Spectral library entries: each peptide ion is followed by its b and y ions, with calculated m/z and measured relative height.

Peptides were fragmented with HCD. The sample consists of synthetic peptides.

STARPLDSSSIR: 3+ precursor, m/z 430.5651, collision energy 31
175.119 12 y1
189.087 11 b2
208.616 2 b4(2+)
231.637 1 y4(2+)
257.143 4 b5(2+)
275.153 1 y5(2+)
288.203 4 y2
313.685 1 b6(2+)
371.198 1 b7(2+)
375.235 12 y3
416.225 5 b4
437.735 4 y8(2+)
462.267 15 y4
513.278 2 b5
515.786 6 y9(2+)
549.299 29 y5
551.304 100 y10(2+)
601.828 25 y11(2+)
626.362 3 b6
664.326 15 y6
741.389 7 b7
777.410 2 y7
828.421 1 b8
874.463 15 y8
915.453 1 b9

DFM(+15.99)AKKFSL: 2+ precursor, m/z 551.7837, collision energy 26
132.102 32 y1
219.134 53 y2
263.103 16 b2
410.138 26 b3
420.736 60 y7(2+)
481.175 14 b4
486.236 35 b8(2+)
494.270 100 y8(2+)
622.392 22 y5
693.429 48 y6
840.465 29 y7
884.433 33 b7

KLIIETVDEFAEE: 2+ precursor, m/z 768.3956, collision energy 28
148.060 56 y1
242.186 4 b2
277.103 52 y2
348.140 31 y3
355.270 22 b3
456.774 3 b8(2+)
468.354 30 b4
495.209 11 y4
521.295 28 b9(2+)
594.829 21 b10(2+)
597.397 22 b5
624.251 1 y5
630.348 13 b11(2+)
694.869 3 b12(2+)
698.445 10 b6
739.278 3 y6
797.513 28 b7
838.346 1 y7
912.540 22 b8
939.394 2 y8
1041.583 100 b9
1068.437 2 y9
1181.521 1 y10
1188.651 71 b10
1259.688 79 b11
1388.731 14 b12